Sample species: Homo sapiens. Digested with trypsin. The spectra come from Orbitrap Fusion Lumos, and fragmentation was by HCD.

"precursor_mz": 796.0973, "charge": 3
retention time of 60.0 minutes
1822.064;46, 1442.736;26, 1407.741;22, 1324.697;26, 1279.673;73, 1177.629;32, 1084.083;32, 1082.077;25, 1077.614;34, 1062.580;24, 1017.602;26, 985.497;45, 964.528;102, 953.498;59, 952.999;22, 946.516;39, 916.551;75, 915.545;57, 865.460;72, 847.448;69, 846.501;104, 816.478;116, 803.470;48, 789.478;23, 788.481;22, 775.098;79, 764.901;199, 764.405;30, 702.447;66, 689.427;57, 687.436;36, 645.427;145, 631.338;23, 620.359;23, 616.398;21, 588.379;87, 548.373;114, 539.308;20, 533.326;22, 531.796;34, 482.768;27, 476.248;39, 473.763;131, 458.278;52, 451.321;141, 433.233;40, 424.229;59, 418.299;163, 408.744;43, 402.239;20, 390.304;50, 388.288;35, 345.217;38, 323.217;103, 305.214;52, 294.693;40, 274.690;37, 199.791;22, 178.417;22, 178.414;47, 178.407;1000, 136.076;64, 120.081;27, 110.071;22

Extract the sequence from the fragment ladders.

A precursor at m/z 796.0973 with charge 3+ means a neutral mass of 2385.270 Da.

y series, reading in from the C-terminus, initial value water plus a proton (19.018):
y1 451.321: +432.303 = K(+304.21)
y2 588.379: +137.058 = H
y3 689.427: +101.048 = T
y4 803.470: +114.043 = N
y5 916.551: +113.081 = L/I
y6 1017.602: +101.051 = T
y7 1177.629: +160.027 = C(+57.02)
y8 1324.697: +147.068 = F
Spacing between the final y ion and MH+: 1061.58 = residues left unassigned

b ladder (N-terminus first), start = proton (1.007):
b1 418.299: +417.292 = L/I with the terminal +304.21
b3 616.398: +198.099 = a gap consistent with P + T
b4 687.436: +71.038 = A
b5 816.478: +129.042 = E
b6 915.545: +99.067 = V
b7 1062.580: +147.035 = M(+15.99)

Result: (+304.21)-L(198.099 Da)AEVM(+15.99)FC(+57.02)TLNTHK(+304.21), incomplete where a mass is shown. Read L as L or I.

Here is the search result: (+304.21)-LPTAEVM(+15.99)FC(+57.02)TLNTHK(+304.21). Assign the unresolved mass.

198.099 Da is PT, whose residues add up to 198.100.
Whole peptide: calculated 2385.268 Da, measured 2385.270.

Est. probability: 99%
Explained peaks: 451.321 y1; 588.379 y2; 294.693 y2++; 689.427 y3; 345.217 y3++; 803.470 y4; 402.239 y4++; 916.551 y5; 1017.602 y6; 1177.629 y7; 1324.697 y8; 418.299 b1; 616.398 b3; 687.436 b4; 816.478 b5; 915.545 b6; 1062.580 b7; 1407.741 y9-CH4SO; 390.304 a1; 788.481 a5; 110.071 immonium H; 120.081 immonium F; 305.214 whole tag